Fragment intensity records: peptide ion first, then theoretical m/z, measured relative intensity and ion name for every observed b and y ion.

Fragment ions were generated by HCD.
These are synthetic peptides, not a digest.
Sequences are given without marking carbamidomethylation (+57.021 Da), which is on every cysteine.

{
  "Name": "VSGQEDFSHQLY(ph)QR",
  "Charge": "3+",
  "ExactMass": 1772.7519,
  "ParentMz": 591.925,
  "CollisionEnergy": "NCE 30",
  "msms": [[175.119, 12, "y1"], [187.108, 17, "b2"], [462.708, 8, "y6 2+"], [506.224, 9, "y7 2+"], [546.207, 12, "y3"], [579.758, 13, "y8 2+"], [637.272, 20, "y9 2+"], [659.291, 12, "y4"], [701.793, 22, "y10 2+"], [794.333, 76, "y12 2+"], [837.849, 100, "y13 2+"], [924.409, 14, "y6"], [1011.441, 11, "y7"], [1158.509, 3, "y8"]]
}

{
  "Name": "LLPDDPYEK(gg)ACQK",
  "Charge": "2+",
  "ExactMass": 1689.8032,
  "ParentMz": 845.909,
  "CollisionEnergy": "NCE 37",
  "msms": [[147.113, 13, "y1"], [227.175, 11, "b2"], [275.171, 13, "y2"], [435.202, 41, "y3"], [506.239, 49, "y4"], [569.271, 31, "y8 2+"], [732.825, 19, "y11 2+"], [748.377, 53, "y5"], [877.420, 47, "y6"], [1040.483, 36, "y7"], [1137.536, 100, "y8"], [1252.563, 20, "y9"], [1367.590, 15, "y10"], [1464.642, 9, "y11"]]
}

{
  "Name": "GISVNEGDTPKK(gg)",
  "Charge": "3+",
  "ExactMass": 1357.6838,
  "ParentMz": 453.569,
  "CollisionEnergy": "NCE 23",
  "msms": [[171.113, 84, "b2"], [258.145, 29, "b3"], [261.156, 15, "y1"], [294.179, 7, "y4 2+"], [351.693, 2, "y5 2+"], [357.213, 3, "b4"], [380.203, 4, "y6 2+"], [389.251, 6, "y2"], [444.725, 12, "y7 2+"], [471.256, 2, "b5"], [486.303, 63, "y3"], [501.746, 100, "y8 2+"], [551.280, 22, "y9 2+"], [587.351, 26, "y4"], [594.796, 100, "y10 2+"], [600.299, 2, "b6"], [651.338, 2, "y11 2+"], [702.378, 24, "y5"], [759.400, 87, "y6"], [772.347, 2, "b8"], [888.442, 27, "y7"], [1002.485, 32, "y8"]]
}

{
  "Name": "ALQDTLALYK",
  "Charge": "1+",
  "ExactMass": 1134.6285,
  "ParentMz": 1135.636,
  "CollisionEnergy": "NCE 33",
  "msms": [[147.113, 21, "y1"], [185.128, 32, "b2"], [310.176, 62, "y2"], [313.187, 36, "b3"], [423.260, 43, "y3"], [428.214, 40, "b4"], [494.297, 85, "y4"], [529.262, 100, "b5"], [607.381, 34, "y5"], [642.346, 64, "b6"], [708.429, 32, "y6"], [713.383, 96, "b7"], [823.456, 17, "y7"], [826.467, 26, "b8"], [951.515, 13, "y8"]]
}

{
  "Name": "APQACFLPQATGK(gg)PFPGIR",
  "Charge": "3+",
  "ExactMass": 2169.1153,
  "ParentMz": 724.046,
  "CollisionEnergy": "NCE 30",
  "msms": [[169.097, 6, "b2"], [175.119, 7, "y1"], [297.156, 16, "b3"], [343.703, 6, "y6 2+"], [368.193, 7, "b4"], [442.277, 20, "y4"], [464.772, 6, "y7 2+"], [493.283, 2, "y8 2+"], [528.224, 4, "b5"], [543.806, 3, "y9 2+"], [579.325, 2, "y10 2+"], [589.346, 5, "y5"], [675.292, 8, "b6"], [686.398, 100, "y6"], [691.881, 33, "y12 2+"], [742.869, 1, "b13 2+"], [748.423, 6, "y13 2+"], [788.376, 30, "b7"], [901.972, 2, "y15 2+"], [928.536, 4, "y7"], [937.491, 3, "y16 2+"], [985.558, 18, "y8"], [1001.520, 2, "y17 2+"], [1013.487, 5, "b9"], [1084.524, 3, "b10"], [1086.605, 11, "y9"], [1157.643, 8, "y10"], [1185.572, 2, "b11"], [1242.594, 2, "b12"], [1382.754, 10, "y12"]]
}

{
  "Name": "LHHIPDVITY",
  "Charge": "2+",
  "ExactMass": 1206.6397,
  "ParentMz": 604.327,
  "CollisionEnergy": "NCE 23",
  "msms": [[182.081, 18, "y1"], [251.150, 8, "b2"], [283.129, 100, "y2"], [357.190, 4, "b6 2+"], [388.209, 9, "b3"], [396.213, 6, "y3"], [406.724, 17, "b7 2+"], [463.266, 51, "b8 2+"], [501.293, 33, "b4"], [513.790, 90, "b9 2+"], [707.361, 10, "y6"], [713.373, 5, "b6"], [812.441, 39, "b7"], [925.525, 88, "b8"], [957.504, 2, "y8"], [1026.573, 9, "b9"]]
}

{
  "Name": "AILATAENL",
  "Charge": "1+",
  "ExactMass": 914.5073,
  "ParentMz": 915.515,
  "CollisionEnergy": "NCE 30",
  "msms": [[132.102, 4, "y1"], [185.128, 55, "b2"], [246.145, 25, "y2"], [298.213, 100, "b3"], [369.250, 46, "b4"], [375.187, 11, "y3"], [446.225, 6, "y4"], [470.297, 38, "b5"], [541.334, 17, "b6"], [547.272, 9, "y5"], [618.309, 5, "y6"], [670.377, 14, "b7"]]
}

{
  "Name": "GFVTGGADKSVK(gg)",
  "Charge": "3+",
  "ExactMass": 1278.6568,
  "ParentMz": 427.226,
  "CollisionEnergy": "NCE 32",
  "msms": [[131.081, 23, "y1 2+"], [205.097, 100, "b2"], [261.156, 74, "y1"], [304.166, 14, "b3"], [360.224, 17, "y2"], [381.211, 52, "y6 2+"], [405.213, 7, "b4"], [409.722, 39, "y7 2+"], [438.233, 8, "y8 2+"], [447.256, 14, "y3"], [488.757, 7, "y9 2+"], [575.351, 15, "y4"], [690.378, 17, "y5"], [761.415, 44, "y6"], [818.437, 44, "y7"], [875.458, 42, "y8"], [976.506, 11, "y9"]]
}

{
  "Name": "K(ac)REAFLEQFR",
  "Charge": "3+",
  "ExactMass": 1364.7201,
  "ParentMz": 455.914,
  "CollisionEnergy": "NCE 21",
  "msms": [[175.119, 5, "y1"], [225.627, 4, "y3 2+"], [264.150, 5, "b4 2+"], [290.148, 6, "y4 2+"], [322.187, 14, "y2"], [337.685, 20, "b5 2+"], [346.690, 19, "y5 2+"], [394.227, 19, "b6 2+"], [420.224, 4, "y6 2+"], [450.246, 57, "y3"], [458.748, 13, "b7 2+"], [522.777, 1, "b8 2+"], [527.294, 32, "b4"], [579.289, 94, "y4"], [674.362, 100, "b5"], [692.373, 31, "y5"], [787.446, 23, "b6"], [839.441, 2, "y6"], [916.489, 4, "b7"]]
}

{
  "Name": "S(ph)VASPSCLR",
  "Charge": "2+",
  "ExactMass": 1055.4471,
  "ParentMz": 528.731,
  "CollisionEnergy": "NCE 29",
  "msms": [[175.119, 4, "y1"], [267.074, 14, "b2"], [316.663, 24, "y5 2+"], [338.111, 13, "b3"], [360.179, 10, "y6 2+"], [395.697, 2, "y7 2+"], [425.143, 2, "b4"], [448.234, 3, "y3"], [535.266, 5, "y4"], [632.318, 88, "y5"], [719.350, 100, "y6"], [790.388, 63, "y7"], [889.456, 2, "y8"]]
}

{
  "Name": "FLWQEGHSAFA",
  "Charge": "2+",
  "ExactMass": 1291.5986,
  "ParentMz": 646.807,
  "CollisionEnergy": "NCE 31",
  "msms": [[237.123, 53, "y2"], [261.160, 53, "b2"], [395.193, 3, "y4"], [447.239, 9, "b3"], [493.230, 8, "b8 2+"], [516.730, 9, "y9 2+"], [528.749, 3, "b9 2+"], [532.251, 16, "y5"], [575.298, 4, "b4"], [589.273, 26, "y6"], [718.315, 41, "y7"], [846.374, 32, "y8"], [898.421, 8, "b7"], [985.453, 11, "b8"], [1032.453, 100, "y9"], [1056.490, 30, "b9"], [1145.537, 8, "y10"]]
}

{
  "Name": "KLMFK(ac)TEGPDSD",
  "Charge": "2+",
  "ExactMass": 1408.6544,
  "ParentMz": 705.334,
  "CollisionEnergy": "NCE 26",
  "msms": [[134.045, 5, "y1"], [221.077, 44, "y2"], [242.186, 8, "b2"], [373.227, 22, "b3"], [433.157, 42, "y4"], [490.178, 81, "y5"], [520.295, 26, "b4"], [595.300, 18, "b10 2+"], [619.221, 31, "y6"], [638.816, 39, "b11 2+"], [690.401, 100, "b5"], [720.268, 43, "y7"], [791.448, 39, "b6"], [890.374, 19, "y8"], [920.491, 78, "b7"], [977.512, 69, "b8"], [1189.592, 69, "b10"]]
}

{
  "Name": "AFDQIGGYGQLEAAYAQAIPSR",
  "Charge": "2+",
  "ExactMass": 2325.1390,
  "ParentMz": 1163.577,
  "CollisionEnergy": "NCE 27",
  "msms": [[175.119, 3, "y1"], [219.113, 6, "b2"], [262.151, 2, "y2"], [334.140, 4, "b3"], [359.204, 100, "y3"], [462.198, 16, "b4"], [472.288, 13, "y4"], [543.325, 10, "y5"], [575.282, 10, "b5"], [632.304, 3, "b6"], [671.383, 8, "y6"], [689.325, 2, "b7"], [742.421, 15, "y7"], [852.389, 7, "b8"], [905.484, 15, "y8"], [909.410, 2, "b9"], [932.981, 2, "y18 2+"], [976.521, 11, "y9"], [1037.469, 4, "b10"], [1047.558, 15, "y10"], [1150.553, 4, "b11"], [1176.601, 16, "y11"], [1279.595, 4, "b12"], [1289.685, 15, "y12"], [1350.632, 3, "b13"], [1417.743, 5, "y13"], [1421.670, 3, "b14"], [1474.765, 28, "y14"], [1584.733, 2, "b15"], [1637.828, 6, "y15"], [1655.770, 2, "b16"], [1694.850, 8, "y16"], [1751.871, 31, "y17"], [1854.866, 3, "b18"], [1864.955, 2, "y18"], [1967.950, 2, "b19"]]
}

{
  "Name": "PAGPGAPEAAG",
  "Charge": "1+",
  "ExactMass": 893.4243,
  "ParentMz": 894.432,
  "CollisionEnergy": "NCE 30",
  "msms": [[169.097, 5, "b2"], [226.119, 15, "b3"], [323.171, 3, "b4"], [380.193, 13, "b5"], [444.209, 65, "y5"], [451.230, 100, "b6"], [515.246, 5, "y6"], [548.283, 6, "b7"], [669.320, 26, "y8"], [677.325, 18, "b8"], [726.342, 26, "y9"], [748.362, 14, "b9"], [797.379, 3, "y10"], [819.400, 13, "b10"]]
}